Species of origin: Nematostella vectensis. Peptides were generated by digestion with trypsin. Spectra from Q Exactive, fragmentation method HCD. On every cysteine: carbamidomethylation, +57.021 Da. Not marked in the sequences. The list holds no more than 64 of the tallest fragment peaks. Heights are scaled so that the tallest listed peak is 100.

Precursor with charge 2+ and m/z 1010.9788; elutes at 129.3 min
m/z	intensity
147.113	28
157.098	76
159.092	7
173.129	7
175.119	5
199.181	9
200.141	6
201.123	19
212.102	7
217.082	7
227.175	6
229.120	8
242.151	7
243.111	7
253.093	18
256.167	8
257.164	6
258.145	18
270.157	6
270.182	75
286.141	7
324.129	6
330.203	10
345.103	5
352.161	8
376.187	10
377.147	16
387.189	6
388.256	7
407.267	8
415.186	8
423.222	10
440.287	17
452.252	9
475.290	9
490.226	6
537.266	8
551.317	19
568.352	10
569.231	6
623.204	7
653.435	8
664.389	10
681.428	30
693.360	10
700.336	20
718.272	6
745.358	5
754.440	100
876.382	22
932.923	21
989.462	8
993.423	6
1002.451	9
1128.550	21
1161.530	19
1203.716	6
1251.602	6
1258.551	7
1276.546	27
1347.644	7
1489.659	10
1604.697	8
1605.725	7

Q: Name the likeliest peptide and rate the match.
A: [Carbamyl]-ILFDNVDDSMKYNFEK [high]

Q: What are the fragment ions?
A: y1 +K at 147.113, y3 +FE at 423.222, y4 +N at 537.266, y5 +Y at 700.336, y9 at 1161.530, y10 +D at 1276.546, y12 +NV at 1489.659, y13 +D at 1604.697, y14(2+) +F at 876.382, y15(2+) +L at 932.923, b1 +[Carbamyl]-I at 157.098, b2 +L at 270.182, y2-H2O at 258.145, y10-H2O at 1258.551, prec-NH3(2+) at 1002.451, internal-LFD at 376.187, internal-FDN at 377.147, internal-LFDN at 490.226

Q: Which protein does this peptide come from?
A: Metalloendopeptidase (NEMVEDRAFT_v1g109423, A7S8W2), residues 85 to 100.

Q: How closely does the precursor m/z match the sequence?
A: +9.0 ppm, based on a calculated m/z of 1010.9697.

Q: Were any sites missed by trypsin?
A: 1 altogether: after K11.

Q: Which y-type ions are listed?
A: y1, y3, y4, y5, y9, y10, y12, y13, y14 and y15.